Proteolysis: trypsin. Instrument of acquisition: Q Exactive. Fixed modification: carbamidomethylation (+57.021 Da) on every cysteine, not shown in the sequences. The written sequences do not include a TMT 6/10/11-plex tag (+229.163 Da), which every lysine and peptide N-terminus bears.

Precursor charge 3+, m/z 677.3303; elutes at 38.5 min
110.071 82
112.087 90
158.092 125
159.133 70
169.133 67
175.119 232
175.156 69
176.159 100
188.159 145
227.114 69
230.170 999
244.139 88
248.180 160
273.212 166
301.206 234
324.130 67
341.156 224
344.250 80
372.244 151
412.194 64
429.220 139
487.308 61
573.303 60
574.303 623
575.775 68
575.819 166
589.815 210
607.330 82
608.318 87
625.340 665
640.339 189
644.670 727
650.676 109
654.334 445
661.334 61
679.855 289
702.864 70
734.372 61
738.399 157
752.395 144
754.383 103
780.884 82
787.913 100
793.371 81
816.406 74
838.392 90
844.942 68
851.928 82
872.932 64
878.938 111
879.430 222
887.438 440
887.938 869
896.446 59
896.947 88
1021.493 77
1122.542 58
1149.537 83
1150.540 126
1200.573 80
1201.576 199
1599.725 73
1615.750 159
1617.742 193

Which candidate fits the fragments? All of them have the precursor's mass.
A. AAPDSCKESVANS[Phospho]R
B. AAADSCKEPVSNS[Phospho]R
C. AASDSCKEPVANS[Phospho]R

Best fit: C
Matched fragment ions of the b and y series: 7 for A, 5 for B and 11 for C.

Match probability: 99%
Annotated peaks: 230.170 = intact tag, 644.670 = p-98^3+, 625.340 = y6-98, 574.303 = b4, 654.334 = b8^2+, 679.855 = y10-98^2+, 301.206 = b1, 175.119 = y1, 589.815 = b7^2+, 273.212 = a1, 372.244 = b2, 752.395 = b10^2+, 429.220 = y4-98, 158.092 = y1-17, 754.383 = y7-98, 787.913 = b11^2+, 112.087 = Imm-R-17, 244.139 = y2-98, 780.884 = y12-98^2+, 344.250 = a2, 816.406 = y13-98^2+, 702.864 = b9^2+, 844.942 = b12^2+, 487.308 = internal KE, 661.334 = b5, 734.372 = internal SCKE